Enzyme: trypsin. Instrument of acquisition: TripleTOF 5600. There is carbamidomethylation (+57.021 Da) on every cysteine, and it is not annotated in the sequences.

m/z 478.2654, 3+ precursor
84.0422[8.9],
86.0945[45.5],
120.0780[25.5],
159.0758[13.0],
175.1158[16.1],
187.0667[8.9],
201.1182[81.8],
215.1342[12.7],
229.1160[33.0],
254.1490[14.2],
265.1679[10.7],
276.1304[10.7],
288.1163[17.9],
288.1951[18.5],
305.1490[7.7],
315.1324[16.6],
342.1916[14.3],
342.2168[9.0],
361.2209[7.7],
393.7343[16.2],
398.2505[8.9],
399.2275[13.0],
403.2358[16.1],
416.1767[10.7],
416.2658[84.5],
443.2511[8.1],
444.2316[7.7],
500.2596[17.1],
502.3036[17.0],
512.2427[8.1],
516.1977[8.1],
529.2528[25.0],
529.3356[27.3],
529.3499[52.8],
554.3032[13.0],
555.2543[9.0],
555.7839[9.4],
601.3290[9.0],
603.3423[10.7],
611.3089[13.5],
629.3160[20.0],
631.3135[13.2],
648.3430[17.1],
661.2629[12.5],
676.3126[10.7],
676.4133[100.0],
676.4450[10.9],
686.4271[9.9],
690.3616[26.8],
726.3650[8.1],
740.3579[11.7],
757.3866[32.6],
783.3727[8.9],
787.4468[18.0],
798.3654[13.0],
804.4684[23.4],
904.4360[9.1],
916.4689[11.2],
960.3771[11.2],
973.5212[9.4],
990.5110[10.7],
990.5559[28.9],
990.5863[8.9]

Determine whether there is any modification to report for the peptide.
Nope.

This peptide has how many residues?
Residues: 12.

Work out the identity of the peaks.
y1 +R	175.1158
y3 +QL	416.2658
y4 +I	529.3499
y5 +F	676.4133
y6 +Q	804.4684
y8 +GE	990.5559
b2 +DL	229.1160
b4 +LT	443.2511
b6 +GE	629.3160
b7 +Q	757.3866
b8 +F	904.4360
y3-H2O	398.2505
y3-NH3	399.2275
y6-NH3	787.4468
y8-NH3	973.5212
b6-H2O	611.3089
b7-NH3	740.3579
int(TG)	159.0758
int(GEQ)	315.1324
int(TGEQ)	416.1767
int(FIQL)	502.3036
L/I immonium	86.0945
F immonium	120.0780

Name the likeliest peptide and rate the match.
DLLTGEQFIQLR [confident]